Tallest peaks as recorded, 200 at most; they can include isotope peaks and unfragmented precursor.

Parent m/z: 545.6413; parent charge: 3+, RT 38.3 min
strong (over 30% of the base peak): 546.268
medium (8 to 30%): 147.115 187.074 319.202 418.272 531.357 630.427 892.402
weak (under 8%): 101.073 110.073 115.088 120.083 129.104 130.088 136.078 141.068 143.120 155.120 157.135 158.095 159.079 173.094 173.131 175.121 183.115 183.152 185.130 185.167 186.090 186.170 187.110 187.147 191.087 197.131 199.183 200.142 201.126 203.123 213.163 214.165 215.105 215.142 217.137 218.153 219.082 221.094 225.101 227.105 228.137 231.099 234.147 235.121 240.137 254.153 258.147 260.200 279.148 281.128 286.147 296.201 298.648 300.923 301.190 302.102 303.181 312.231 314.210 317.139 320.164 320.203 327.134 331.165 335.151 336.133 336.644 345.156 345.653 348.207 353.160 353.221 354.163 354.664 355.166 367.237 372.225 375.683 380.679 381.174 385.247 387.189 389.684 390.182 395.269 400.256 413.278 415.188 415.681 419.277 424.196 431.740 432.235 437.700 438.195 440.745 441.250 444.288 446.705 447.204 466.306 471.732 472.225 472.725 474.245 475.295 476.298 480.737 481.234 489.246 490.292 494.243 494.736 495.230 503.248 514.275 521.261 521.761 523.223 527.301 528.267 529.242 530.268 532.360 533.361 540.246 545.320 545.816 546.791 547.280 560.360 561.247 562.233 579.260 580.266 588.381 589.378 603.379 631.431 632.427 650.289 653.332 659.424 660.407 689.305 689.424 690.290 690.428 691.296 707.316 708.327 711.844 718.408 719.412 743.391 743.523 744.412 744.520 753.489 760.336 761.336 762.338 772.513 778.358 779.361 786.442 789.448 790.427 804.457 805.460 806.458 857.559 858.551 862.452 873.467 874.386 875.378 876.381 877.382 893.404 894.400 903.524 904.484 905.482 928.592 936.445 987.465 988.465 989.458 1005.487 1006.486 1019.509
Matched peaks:
a1: 101.073
Imm-H: 110.073
y1-H2O: 129.104
y1-NH3: 130.088
y1: 147.115
int AN-CO: 158.095
int TA: 173.094
int IV-CO: 185.167
int AN: 186.090
int IV-CO+i: 186.170
y2-H2O: 200.142
y2-NH3: 201.126
int IV: 213.163
int IV+i: 214.165
y2: 218.153
int SH: 225.101
int PE: 227.105
int NI: 228.137
int HP: 235.121
b5-H2O(2+): 281.128
int IVT-H2O: 296.201
y3-H2O: 301.190
int VIV: 312.231
int IVT: 314.210
y3: 319.202
y3+i: 320.203
b3-H2O: 335.151
b3-NH3: 336.133
b6-H2O(2+): 345.156
b6-NH3(2+): 345.653
b3: 353.160
b6(2+): 354.163
b6(2+)+i: 354.664
int PEQ: 355.166
b7-H2O(2+): 380.679
b7-NH3(2+): 381.174
int IVTA: 385.247
b7(2+): 389.684
b7(2+)+i: 390.182
y4-H2O: 400.256
y4: 418.272
y4+i: 419.277
b8-H2O(2+): 437.700
b8-NH3(2+): 438.195
b8(2+): 446.705
b8(2+)+i: 447.204
b9-H2O(2+): 494.243
b9-NH3(2+): 494.736
b9(2+): 503.248
y5: 531.357
y5+i: 532.360
y5+2i: 533.361
int PEQAN: 540.246
b5-H2O: 561.247
b5-NH3: 562.233
b5: 579.260
b5+i: 580.266
y6: 630.427
y6+i: 631.431
int PEQANI: 653.332
b6-H2O: 689.305
b6-NH3: 690.290
b6-NH3+i: 691.296
b6: 707.316
b7-NH3: 761.336
b7-NH3+i: 762.338
b7: 778.358
b7+i: 779.361
y8: 857.559
b8-H2O: 874.386
b8-NH3: 875.378
b8-NH3+i: 876.381
b8-NH3+2i: 877.382
b8: 892.402
b8+i: 893.404
b8+2i: 894.400
y9: 928.592
b9-NH3: 988.465
b9: 1005.487
b9+i: 1006.486
Possible peptides:
* QSHPEQANIVIVTAK | 0.99
Chemical formula: C71H119N21O23
Bonds covered: 11 of 14
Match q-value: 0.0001
Neutral mass: 1633.902 Da
Order taken from the database: Q1-H3, P4-E5

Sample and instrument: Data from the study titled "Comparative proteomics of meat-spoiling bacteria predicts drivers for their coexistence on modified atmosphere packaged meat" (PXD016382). Recorded for this sample: material: bacterial cells; medium: meat simulation medium; time: exponential growth phase. The peptides come from proteins digested with trypsin. Spectra were acquired by HCD fragmentation; the instrument was Q Exactive HF-X.